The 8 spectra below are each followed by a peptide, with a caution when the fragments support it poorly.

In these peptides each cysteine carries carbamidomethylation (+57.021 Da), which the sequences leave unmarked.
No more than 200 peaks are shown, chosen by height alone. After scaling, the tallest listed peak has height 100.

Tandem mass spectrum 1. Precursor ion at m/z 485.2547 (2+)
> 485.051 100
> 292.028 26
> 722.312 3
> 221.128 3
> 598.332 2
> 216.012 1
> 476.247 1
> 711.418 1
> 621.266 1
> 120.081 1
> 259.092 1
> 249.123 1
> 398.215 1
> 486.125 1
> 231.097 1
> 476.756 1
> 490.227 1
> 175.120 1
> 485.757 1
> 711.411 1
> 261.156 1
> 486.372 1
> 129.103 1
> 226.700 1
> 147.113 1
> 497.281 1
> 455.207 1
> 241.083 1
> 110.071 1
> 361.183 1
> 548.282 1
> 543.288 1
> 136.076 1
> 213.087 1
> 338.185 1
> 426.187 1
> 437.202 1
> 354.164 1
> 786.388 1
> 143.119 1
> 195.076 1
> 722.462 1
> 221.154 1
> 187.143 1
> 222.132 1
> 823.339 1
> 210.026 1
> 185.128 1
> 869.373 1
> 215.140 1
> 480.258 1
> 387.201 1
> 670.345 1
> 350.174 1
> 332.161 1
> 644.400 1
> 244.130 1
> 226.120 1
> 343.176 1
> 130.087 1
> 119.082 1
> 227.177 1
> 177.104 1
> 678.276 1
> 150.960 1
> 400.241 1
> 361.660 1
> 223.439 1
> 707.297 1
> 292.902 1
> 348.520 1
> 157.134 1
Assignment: EEITVHNK [98%]
Formula: C41H68N12O15; Bond coverage: 6 of 7; Protein: Kinesin-like protein KIF11 (KIF11, P52732); Protein positions: 200-207; Termini: one end was not made by the enzyme
Interpreted peaks:
ion	m/z
H immonium	110.071
y1-H2O	129.103
y1-NH3	130.087
y1	147.113
a2	231.097
b2-H2O	241.083
y2-NH3	244.130
b2	259.092
y2	261.156
b3-H2O	354.164
y3	398.215
parent-H2O^2	476.247
y4-NH3	480.258
y4	497.281
y5	598.332
y6	711.411

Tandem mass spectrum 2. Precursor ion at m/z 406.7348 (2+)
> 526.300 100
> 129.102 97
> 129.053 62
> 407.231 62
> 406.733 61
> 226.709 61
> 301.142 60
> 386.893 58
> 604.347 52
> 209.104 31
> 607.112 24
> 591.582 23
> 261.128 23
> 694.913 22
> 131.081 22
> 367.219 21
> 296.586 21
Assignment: KASAHSIV [60%]
Interpreted peaks:
ion	m/z
parent^2	406.733
parent^2+i	407.231
y5	526.300

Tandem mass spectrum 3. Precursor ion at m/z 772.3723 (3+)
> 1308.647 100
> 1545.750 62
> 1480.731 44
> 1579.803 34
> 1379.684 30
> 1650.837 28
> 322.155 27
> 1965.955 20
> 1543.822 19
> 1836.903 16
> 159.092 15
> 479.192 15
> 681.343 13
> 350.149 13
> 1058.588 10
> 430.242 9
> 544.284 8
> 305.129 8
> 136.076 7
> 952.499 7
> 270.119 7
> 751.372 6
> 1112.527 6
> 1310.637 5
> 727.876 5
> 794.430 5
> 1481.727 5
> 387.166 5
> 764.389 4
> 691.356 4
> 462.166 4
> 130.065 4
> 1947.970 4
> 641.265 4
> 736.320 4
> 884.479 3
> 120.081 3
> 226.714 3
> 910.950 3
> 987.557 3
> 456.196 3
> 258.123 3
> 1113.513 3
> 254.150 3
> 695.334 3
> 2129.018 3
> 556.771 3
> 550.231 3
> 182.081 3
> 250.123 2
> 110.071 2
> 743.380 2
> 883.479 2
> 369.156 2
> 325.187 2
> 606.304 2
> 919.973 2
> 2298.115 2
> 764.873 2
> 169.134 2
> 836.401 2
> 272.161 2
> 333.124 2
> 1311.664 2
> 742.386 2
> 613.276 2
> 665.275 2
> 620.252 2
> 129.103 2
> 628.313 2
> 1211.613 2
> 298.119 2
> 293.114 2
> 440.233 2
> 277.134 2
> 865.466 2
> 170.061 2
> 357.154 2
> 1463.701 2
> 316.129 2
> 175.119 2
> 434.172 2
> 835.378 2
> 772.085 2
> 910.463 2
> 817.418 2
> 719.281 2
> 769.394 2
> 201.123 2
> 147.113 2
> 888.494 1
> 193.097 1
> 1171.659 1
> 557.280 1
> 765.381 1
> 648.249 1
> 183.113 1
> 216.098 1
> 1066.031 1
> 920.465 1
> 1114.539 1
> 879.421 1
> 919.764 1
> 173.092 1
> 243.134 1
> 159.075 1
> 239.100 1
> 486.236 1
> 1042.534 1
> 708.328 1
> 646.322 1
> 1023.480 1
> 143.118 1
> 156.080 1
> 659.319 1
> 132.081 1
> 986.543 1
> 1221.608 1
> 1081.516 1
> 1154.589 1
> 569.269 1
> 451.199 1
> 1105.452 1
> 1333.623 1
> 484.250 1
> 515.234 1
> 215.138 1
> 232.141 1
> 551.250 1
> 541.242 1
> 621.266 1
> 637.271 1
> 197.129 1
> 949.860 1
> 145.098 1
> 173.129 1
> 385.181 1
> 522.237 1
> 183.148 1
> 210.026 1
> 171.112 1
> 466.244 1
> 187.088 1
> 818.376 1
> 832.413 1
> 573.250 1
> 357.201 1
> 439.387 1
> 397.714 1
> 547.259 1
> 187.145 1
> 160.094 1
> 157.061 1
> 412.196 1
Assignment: WYEWAVTAPVCSAIHNPTGR [99%]
Formula: C105H151N29O29S; Bond coverage: 18 of 19; Protein: Protein arginine N-methyltransferase 5 (PRMT5, O14744); Protein positions: 612-631; Termini: one end was not made by the enzyme
Interpreted peaks:
ion	m/z
H immonium	110.071
Y immonium	136.076
AV-CO internal	143.118
TA-CO internal	145.098
SA internal	159.075
W immonium	159.092
W immonium+i	160.094
PV-CO internal	169.134
AV internal	171.112
TA internal	173.092
VT-CO internal	173.129
y1	175.119
VT-H2O internal	183.113
PV internal	197.129
VT internal	201.123
y2	232.141
AVT-H2O internal	254.150
WA internal	258.123
AVT internal	272.161
YE internal	293.114
EW-H2O internal	298.119
EW internal	316.129
a2	322.155
b2	350.149
EWA-H2O internal	369.156
EWA internal	387.166
y7^2	397.714
y4	430.242
a3	451.199
b3	479.192
EWAV internal	486.236
y5	544.284
YEWA internal	550.231
y10^2	556.771
y11^2	606.304
PVCSAI internal	628.313
y12-NH3^2	646.322
b4	665.275
y6	681.343
b5	736.320
y7	794.430
y16-NH3^2	817.418
b6	835.378
y8	865.466
y17-NH3^2	910.463
y9	952.499
y10	1112.527
y11	1211.613
y12	1308.647
y13	1379.684
y14-NH3	1463.701
y14	1480.731
y14+i	1481.727
y15	1579.803
y16	1650.837
y17	1836.903
y18-H2O	1947.970
y18	1965.955
y19	2129.018

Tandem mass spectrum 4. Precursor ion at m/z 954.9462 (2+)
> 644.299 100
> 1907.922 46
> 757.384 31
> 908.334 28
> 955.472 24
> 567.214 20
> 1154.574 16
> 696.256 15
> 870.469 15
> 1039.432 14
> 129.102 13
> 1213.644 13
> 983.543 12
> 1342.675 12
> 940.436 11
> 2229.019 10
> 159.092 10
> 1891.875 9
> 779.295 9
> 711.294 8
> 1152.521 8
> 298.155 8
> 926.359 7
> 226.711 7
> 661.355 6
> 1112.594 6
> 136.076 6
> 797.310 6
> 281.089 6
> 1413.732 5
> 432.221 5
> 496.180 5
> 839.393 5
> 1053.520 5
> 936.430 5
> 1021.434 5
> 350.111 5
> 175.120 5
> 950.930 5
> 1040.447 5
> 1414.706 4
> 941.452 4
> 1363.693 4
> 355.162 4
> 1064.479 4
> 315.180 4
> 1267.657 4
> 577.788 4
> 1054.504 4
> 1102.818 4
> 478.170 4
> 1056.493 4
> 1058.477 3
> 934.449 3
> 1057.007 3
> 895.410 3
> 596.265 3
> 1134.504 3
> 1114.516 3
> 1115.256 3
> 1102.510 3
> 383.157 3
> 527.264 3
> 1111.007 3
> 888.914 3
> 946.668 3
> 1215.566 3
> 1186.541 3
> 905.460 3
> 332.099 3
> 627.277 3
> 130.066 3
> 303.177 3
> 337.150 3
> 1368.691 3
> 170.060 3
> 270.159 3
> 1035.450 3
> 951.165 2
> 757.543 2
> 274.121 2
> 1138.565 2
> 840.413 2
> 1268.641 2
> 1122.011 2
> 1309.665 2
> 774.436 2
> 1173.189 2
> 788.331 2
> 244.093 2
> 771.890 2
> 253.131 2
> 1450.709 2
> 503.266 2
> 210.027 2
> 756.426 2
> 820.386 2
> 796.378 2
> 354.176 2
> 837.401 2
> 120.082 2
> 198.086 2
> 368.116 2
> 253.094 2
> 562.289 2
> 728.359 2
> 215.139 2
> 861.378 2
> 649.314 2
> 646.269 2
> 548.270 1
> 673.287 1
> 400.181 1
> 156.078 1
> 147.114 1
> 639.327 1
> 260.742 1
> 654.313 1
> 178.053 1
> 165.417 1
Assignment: no reliable match

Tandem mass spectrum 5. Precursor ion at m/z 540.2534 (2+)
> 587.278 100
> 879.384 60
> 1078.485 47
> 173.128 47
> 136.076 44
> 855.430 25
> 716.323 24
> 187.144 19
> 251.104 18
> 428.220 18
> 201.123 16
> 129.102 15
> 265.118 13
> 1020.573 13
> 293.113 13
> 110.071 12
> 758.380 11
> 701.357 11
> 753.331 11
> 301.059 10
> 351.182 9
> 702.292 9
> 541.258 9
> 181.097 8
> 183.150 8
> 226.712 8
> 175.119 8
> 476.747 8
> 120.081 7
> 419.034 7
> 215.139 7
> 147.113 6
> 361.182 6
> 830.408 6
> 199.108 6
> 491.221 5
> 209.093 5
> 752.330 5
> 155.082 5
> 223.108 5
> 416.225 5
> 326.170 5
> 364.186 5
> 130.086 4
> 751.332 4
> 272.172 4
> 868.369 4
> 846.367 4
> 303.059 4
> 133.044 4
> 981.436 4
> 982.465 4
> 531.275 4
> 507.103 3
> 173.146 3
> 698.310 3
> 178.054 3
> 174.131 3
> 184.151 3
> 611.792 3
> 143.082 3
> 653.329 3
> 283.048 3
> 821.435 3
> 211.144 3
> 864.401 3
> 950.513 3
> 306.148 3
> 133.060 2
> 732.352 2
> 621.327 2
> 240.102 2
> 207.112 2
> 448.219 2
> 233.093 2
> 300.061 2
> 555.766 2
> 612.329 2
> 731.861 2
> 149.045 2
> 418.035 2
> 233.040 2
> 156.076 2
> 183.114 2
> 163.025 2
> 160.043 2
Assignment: SLYEPEGER [98%]
Formula: C46H70N12O18; Bond coverage: 5 of 8; Protein: Arf-GAP with coiled-coil, ANK repeat and PH domain-containing protein 2 (ACAP2, Q15057); Protein positions: 584-592; Termini: one end was not made by the enzyme
Interpreted peaks:
ion	m/z
Y immonium	136.076
a2	173.128
a2+i	174.131
y1	175.119
b2-H2O	183.114
b2	201.123
YE-CO internal	265.118
YE internal	293.113
y3	361.182
b3	364.186
y5	587.278
y6-H2O	698.310
y6	716.323
y7	879.384

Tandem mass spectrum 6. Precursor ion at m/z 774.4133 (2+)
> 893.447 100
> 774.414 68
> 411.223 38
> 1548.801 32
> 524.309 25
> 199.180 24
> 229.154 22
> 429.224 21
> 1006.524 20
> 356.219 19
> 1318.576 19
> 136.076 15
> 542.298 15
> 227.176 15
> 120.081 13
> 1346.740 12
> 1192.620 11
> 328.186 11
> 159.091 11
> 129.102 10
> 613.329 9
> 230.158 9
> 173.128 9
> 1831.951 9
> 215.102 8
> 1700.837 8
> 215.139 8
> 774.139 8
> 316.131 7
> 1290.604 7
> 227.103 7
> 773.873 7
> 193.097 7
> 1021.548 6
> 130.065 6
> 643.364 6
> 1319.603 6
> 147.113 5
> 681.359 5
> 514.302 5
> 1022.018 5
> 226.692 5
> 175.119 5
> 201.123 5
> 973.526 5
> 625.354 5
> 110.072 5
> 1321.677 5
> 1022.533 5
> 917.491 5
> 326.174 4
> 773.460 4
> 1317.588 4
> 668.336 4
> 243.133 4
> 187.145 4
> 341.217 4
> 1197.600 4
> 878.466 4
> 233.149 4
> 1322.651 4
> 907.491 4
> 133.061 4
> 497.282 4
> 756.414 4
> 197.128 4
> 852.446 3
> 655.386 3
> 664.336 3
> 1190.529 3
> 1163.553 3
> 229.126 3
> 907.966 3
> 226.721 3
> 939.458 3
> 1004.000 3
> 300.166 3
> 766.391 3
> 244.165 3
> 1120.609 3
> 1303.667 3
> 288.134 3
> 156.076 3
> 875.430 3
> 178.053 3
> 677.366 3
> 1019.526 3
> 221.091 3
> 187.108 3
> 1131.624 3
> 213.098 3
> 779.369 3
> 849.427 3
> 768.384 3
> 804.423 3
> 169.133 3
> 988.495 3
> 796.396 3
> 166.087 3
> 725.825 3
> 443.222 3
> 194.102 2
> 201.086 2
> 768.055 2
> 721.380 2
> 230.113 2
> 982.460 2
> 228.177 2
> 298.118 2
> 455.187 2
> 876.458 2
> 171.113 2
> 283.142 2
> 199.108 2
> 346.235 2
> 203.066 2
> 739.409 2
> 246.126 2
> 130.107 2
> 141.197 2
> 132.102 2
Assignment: LIEWLPQNDLLGH [99%]
Formula: C72H110N18O20; Bond coverage: 8 of 12; Protein: 2-hydroxyacylsphingosine 1-beta-galactosyltransferase (UGT8, Q16880); Protein positions: 337-349; Termini: one end was not made by the enzyme
Interpreted peaks:
ion	m/z
H immonium	110.072
y1	156.076
W immonium	159.091
a2	199.180
y2	213.098
b2	227.176
b2+i	228.177
b3	356.219
PQND internal	455.187
a4	514.302
b4	542.298
b5	655.386
y6	668.336
PQNDLL internal	681.359
parent^2	774.414
y7-NH3	779.369
y7	796.396
y8-H2O	875.430
y8	893.447
y9	1006.524
y10	1192.620

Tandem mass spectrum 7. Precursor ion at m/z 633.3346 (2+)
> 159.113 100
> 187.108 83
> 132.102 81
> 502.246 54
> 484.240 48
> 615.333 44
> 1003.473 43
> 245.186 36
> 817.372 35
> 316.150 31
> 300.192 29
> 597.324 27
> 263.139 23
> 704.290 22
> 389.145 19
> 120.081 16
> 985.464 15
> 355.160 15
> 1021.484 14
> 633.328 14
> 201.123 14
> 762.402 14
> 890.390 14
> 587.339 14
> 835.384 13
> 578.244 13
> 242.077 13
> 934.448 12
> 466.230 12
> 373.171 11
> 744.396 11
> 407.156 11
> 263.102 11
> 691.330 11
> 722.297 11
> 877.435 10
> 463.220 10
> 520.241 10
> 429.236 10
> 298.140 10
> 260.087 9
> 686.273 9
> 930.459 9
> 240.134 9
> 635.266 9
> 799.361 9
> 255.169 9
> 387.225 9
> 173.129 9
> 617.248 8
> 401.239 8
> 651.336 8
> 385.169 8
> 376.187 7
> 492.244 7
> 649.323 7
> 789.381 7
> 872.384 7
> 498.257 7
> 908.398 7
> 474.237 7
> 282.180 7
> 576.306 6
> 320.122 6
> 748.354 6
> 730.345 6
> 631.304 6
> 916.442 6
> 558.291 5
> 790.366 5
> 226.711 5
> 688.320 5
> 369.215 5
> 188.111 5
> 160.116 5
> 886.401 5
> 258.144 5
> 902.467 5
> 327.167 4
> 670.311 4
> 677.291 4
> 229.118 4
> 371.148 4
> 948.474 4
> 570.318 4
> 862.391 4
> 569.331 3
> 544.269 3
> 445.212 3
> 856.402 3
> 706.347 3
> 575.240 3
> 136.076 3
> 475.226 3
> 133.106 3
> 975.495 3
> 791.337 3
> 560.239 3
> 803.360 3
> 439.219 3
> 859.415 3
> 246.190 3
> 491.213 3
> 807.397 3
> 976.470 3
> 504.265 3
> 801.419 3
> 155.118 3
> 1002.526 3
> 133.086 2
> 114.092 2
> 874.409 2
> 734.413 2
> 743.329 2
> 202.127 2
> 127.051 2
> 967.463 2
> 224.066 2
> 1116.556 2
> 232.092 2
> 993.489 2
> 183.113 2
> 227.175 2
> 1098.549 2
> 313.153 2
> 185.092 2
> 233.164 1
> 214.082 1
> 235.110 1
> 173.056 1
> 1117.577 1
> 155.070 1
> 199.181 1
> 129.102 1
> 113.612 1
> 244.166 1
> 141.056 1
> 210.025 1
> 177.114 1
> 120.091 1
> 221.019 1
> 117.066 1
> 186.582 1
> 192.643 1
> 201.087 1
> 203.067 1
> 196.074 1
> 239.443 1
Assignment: SVISDIFDGSIL [99%]
Formula: C57H92N12O20; Bond coverage: 10 of 11; Protein: Ubiquitin carboxyl-terminal hydrolase 20 (USP20, Q9Y2K6); Protein positions: 443-454; Termini: one end was not made by the enzyme
Interpreted peaks:
ion	m/z
y1-H2O	114.092
F immonium	120.081
y1	132.102
y1+i	133.106
a2	159.113
a2+i	160.116
DG internal	173.056
IS-CO internal	173.129
IS-H2O internal	183.113
b2	187.108
b2+i	188.111
IS internal	201.123
IS internal+i	202.127
SD internal	203.067
y2-H2O	227.175
DI internal	229.118
FD-CO internal	235.110
GSI-H2O internal	240.134
DGS-H2O internal	242.077
y2	245.186
y2+i	246.190
GSI internal	258.144
DGS internal	260.087
FD internal	263.102
b3-H2O	282.180
ISD-H2O internal	298.140
b3	300.192
ISD internal	316.150
FDG internal	320.122
b4-H2O	369.215
DGSI internal	373.171
DIF internal	376.187
b4	387.225
FDGS internal	407.156
ISDI internal	429.236
SDIF internal	463.220
b5-H2O	484.240
DIFD internal	491.213
b5	502.246
y5	504.265
a6	587.339
b6-H2O	597.324
b6	615.333
y6	651.336
a7	734.413
b7-H2O	744.396
b7	762.402
b8-H2O	859.415
b8	877.435
b9-H2O	916.442
b9	934.448
y9-H2O	948.474
a10	993.489
b10-H2O	1003.473
b10	1021.484
b11-H2O	1116.556

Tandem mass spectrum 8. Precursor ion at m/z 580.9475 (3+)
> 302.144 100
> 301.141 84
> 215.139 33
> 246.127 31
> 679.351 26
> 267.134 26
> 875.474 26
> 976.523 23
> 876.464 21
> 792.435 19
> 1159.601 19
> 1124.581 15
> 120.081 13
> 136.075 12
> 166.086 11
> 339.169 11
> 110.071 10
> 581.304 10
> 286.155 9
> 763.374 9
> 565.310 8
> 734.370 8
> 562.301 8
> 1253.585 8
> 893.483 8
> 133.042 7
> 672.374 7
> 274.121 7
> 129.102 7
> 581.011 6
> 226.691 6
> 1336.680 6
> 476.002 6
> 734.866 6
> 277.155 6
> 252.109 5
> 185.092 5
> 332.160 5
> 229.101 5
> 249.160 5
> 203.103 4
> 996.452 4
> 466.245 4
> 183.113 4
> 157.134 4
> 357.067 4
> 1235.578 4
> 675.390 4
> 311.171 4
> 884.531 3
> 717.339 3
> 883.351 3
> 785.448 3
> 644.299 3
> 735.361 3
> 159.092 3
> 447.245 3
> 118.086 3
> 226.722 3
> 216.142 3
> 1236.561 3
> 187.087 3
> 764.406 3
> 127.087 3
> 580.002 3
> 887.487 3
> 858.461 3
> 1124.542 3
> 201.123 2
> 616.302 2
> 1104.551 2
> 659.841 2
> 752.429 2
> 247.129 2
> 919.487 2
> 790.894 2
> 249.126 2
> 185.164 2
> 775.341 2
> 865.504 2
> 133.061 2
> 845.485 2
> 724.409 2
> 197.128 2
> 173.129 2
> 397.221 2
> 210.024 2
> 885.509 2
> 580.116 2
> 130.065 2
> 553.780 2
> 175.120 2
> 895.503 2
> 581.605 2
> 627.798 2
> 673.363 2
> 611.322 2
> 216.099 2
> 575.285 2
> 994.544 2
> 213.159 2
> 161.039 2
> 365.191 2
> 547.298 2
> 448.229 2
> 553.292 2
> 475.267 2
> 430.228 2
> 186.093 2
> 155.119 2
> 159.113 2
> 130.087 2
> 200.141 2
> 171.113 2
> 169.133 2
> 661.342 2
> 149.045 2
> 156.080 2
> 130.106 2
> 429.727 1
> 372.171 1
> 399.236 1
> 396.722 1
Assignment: CLMDQLHEELKEPV [85%]
Formula: C74H121N19O25S2; Bond coverage: 7 of 13; Protein: Ubiquitin carboxyl-terminal hydrolase 20 (USP20, Q9Y2K6); Protein positions: 238-251; Termini: one end was not made by the enzyme
Interpreted peaks:
ion	m/z
H immonium	110.071
y1	118.086
a1	133.042
y2-H2O	197.128
y2	215.139
y2+i	216.142
a2	246.127
a2+i	247.129
b2	274.121
y9^2	547.298
y10^2	611.322
y11-H2O^2	659.841
y12^2	734.370
y12^2+i	734.866
y12^2+2i	735.361
y13^2	790.894
y11	1336.680

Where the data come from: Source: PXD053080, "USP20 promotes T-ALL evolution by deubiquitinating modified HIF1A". Sample: Homo sapiens. The proteins underwent trypsin digestion. Tandem mass spectra were obtained on Orbitrap Exploris 480. Fragment peaks have been charge-reduced to 1+ wherever their charge could be determined.